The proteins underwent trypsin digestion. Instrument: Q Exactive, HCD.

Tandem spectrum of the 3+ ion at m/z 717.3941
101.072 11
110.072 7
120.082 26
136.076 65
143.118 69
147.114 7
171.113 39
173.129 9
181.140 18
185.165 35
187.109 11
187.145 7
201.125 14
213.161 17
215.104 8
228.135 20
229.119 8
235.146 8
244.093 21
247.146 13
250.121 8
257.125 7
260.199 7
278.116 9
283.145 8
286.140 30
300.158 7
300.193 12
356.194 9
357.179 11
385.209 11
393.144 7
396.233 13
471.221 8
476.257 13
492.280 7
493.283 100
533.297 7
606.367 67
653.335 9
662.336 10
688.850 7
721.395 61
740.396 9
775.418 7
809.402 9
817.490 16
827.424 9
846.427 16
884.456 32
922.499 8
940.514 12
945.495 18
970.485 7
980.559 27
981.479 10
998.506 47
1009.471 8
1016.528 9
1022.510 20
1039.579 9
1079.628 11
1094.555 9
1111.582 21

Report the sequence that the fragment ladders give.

Since the precursor at m/z 717.3941 has charge 3+, its neutral mass is 2149.160 Da.

y series | from C-terminus | start H2O + H+ (19.018):
y1 181.140: +162.122 = R(+6.02)
y3 396.233: +215.093 = maybe N + T, or Q + S; order not shown
y4 493.283: +97.050 = P
y5 606.367: +113.084 = L/I
y6 721.395: +115.028 = D
y7 884.456: +163.061 = Y
y8 998.506: +114.050 = N
y9 1111.582: +113.076 = L/I
The last y ion falls 1038.59 short of MH+, which corresponds to a gap (residues unknown)

b series, reading in from the N-terminus, initial value a proton (1.007):
b2 171.113: +170.106 = maybe A + V, or G + L/I; order not shown
b3 286.140: +115.027 = D
b4 385.209: +99.069 = V
b ion 740.396: +355.187 = a gap (residues unknown)
b ion 827.424: +87.028 = S
b ion 940.514: +113.090 = L/I
b ion 1039.579: +99.065 = V

Together the steps give [170.106]DV[355.187]SLVLNYDLP[215.093]R[+6.0201], with each open stretch written as its mass. Read L as L or I.

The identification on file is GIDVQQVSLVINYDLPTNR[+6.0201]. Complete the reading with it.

170.106 = GI (calculated 170.106)
355.187 = QQV (calculated 355.186)
215.093 = TN (calculated 215.091)
The peptide's calculated mass is 2149.147 Da.

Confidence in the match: confident, 99%
Ion assignments:
493.283	y4
143.118	a2
606.367	y5
136.076	immonium Y
721.395	y6
998.506	y8
171.113	b2
185.165	int LV-CO
884.456	y7
286.140	b3
1111.582	y9
228.135	int VQ
181.140	y1
213.161	int LV
201.125	int SL
476.257	y4-NH3
396.233	y3
247.146	y4++
940.514	b9
300.193	int VSL
385.209	b4
187.109	int VS
101.072	immonium Q
981.479	y8-NH3
827.424	b8
740.396	b7
1094.555	y9-NH3
278.116	int NY
173.129	int SL-CO
356.194	int VQQ
1039.579	b10
229.119	int ID
922.499	b9-H2O
250.121	int NY-CO
471.221	int DVQQ
215.104	int DV
393.144	int NYD
257.125	int QQ